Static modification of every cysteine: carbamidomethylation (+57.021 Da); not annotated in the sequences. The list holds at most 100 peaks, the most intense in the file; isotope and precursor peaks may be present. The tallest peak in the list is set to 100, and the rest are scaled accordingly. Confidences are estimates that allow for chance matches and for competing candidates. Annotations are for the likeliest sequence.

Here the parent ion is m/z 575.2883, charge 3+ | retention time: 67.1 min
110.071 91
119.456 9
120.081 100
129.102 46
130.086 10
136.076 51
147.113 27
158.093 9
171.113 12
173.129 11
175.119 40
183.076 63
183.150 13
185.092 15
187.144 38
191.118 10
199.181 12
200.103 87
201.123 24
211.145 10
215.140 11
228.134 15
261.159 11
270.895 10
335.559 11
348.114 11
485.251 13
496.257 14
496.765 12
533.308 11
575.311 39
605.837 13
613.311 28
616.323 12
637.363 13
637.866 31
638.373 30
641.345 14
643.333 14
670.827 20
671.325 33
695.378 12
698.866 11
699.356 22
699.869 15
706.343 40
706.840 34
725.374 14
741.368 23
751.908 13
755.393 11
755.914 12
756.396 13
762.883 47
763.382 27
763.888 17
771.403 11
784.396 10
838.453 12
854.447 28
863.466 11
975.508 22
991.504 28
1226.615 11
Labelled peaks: no assignments
Best candidate: unknown
Observed mass: 1722.843 Da

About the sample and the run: Species listed for the study: Homo sapiens and Mus musculus. The protein sample was treated with trypsin for digestion. Acquired with HCD fragmentation.